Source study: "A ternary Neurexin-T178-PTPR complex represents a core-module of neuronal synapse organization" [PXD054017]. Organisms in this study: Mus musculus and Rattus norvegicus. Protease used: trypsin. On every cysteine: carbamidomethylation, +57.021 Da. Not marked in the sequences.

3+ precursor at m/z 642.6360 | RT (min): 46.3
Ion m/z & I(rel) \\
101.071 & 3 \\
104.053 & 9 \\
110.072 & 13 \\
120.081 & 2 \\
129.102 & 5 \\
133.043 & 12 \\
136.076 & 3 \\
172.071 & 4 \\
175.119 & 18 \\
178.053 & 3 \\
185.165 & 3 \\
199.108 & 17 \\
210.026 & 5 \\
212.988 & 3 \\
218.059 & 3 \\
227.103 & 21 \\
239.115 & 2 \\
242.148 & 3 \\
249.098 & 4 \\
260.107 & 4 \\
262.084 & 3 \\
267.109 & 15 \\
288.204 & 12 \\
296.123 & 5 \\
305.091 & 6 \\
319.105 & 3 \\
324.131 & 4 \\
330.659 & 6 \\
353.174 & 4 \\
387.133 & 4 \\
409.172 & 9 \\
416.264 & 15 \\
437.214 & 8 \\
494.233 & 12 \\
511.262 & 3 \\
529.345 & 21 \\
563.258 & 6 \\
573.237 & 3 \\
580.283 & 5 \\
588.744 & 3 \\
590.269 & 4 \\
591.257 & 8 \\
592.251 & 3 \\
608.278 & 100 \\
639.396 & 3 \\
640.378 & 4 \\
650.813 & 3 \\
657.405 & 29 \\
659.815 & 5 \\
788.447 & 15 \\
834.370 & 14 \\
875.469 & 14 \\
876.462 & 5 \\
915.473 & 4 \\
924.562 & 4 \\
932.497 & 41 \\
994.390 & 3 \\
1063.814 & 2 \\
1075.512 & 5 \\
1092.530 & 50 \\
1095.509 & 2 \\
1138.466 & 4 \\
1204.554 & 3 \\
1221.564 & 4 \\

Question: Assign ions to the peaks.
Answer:
y1 +R	175.119
y2 +L	288.204
y3 +Q	416.264
y4 +L	529.345
y5 +Q	657.405
y6 +M	788.447
y7 +S	875.469
y8 +G	932.497
y9 +C	1092.530
y10 +E	1221.564
y11^2 +P	659.815
b2 +HE	267.109
b3 +G	324.131
b4 +L	437.214
b5 +G	494.233
b6 +N	608.278
b7^2 +P	353.174
b8 +E	834.370
b9 +C	994.390
b11 +GS	1138.466
y5-17	640.378
y8-17	915.473
y9-17	1075.512
y10-17	1204.554
y11-18^2	650.813
b2-18	249.098
b6-18	590.269
b6-17	591.257
b8-17^2	409.172
a2	239.115
a6	580.283
int(GN)	172.071
int(PE-28)	199.108
int(CG)	218.059
int(PE)	227.103
int(QL)	242.148
int(MQ)	260.107
int(CGS)	305.091
int(PEC)	387.133
Q immonium	101.071
M immonium	104.053
H immonium	110.072
C(cam) immonium	133.043

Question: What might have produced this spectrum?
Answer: {"HEGLGNPECGSMQLQLR": 0.99}

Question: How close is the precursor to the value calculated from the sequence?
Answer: The error is -1.1 ppm relative to the theoretical m/z of 642.6367.

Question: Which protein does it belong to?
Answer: SLIT and NTRK-like family, member 4 (Slitrk4, A0A8I6AET5, Rattus norvegicus), residues 653 to 669.